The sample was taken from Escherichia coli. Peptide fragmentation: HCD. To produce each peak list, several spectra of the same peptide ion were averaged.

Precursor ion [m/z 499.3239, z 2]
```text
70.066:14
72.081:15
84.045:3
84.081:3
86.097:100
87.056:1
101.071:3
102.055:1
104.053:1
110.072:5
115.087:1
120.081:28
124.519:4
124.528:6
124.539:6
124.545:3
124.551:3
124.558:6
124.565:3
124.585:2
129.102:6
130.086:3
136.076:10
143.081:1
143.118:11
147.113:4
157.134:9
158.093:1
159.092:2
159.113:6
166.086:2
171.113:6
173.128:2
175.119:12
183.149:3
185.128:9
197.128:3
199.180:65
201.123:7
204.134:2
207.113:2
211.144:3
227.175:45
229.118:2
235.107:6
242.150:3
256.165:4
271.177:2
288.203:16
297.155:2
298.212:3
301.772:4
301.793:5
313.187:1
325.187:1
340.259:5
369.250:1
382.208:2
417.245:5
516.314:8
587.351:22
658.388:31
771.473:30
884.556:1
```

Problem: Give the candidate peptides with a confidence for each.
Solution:
1. LLLAAVELR (99%)

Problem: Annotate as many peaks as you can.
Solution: immonium V (72.08); immonium E-H2O (84.05); immonium L/I (86.10); immonium E (102.06); int(AA-CO) (115.09); int(AA) (143.08); int(AV-CO) (143.12); int(LA-CO) (157.13); y1-NH3+ (158.09); int(AV) (171.11); y1+ (175.12); int(LA) (185.13); a2+ (199.18); int(VE-CO) (201.12); b2+ (227.18); int(VE) (229.12); int(AAV) (242.15); int(LAA) (256.17); y2-NH3+ (271.18); y2+ (288.20); int(LLA) (298.21); b3+ (340.26); int(LLAA) (369.25); y3+ (417.25); y4+ (516.31); y5+ (587.35); y6+ (658.39); y7+ (771.47); y8+ (884.56)

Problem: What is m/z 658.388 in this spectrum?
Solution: m/z 658.388 is assigned as y6+, that is, the last 6 residues (AAVELR), charge 1+.

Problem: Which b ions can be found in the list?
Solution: b2 and b3.